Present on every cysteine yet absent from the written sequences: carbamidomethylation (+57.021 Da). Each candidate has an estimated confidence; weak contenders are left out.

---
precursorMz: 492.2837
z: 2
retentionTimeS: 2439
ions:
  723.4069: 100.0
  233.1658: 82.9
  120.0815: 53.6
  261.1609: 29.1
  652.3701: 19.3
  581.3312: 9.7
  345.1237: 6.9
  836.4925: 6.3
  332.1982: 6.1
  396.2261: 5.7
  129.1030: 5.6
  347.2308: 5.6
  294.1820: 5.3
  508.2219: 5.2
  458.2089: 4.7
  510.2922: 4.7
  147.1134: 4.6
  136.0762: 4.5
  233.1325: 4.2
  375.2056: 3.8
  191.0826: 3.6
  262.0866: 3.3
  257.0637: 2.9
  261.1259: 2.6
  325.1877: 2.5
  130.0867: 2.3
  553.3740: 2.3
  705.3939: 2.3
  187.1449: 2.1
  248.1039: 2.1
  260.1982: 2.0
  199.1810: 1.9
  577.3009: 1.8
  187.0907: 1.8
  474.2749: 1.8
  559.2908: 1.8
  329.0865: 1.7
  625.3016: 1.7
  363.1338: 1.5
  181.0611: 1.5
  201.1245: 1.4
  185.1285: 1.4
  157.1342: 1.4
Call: FLAAAYSLK
Est. probability: 99%
Molecular formula: C48H74N10O12; Explained intensity: 83%; Measured neutral mass: 982.553 Da
Fragment annotation:
Imm-F 120.08
y1-H2O 129.10
y1-NH3 130.09
Imm-Y 136.08
y1 147.11
int(LA-CO) 157.13
int(LA) 185.13
int(SL) 201.12
a2 233.17
y2 260.20
b2 261.16
b3 332.20
y3 347.23
b5 474.27
y4 510.29
y5 581.33
y6 652.37
y7-H2O 705.39
y7 723.41
y8 836.49

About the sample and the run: The sample was taken from Homo sapiens. Fragmentation was carried out by HCD.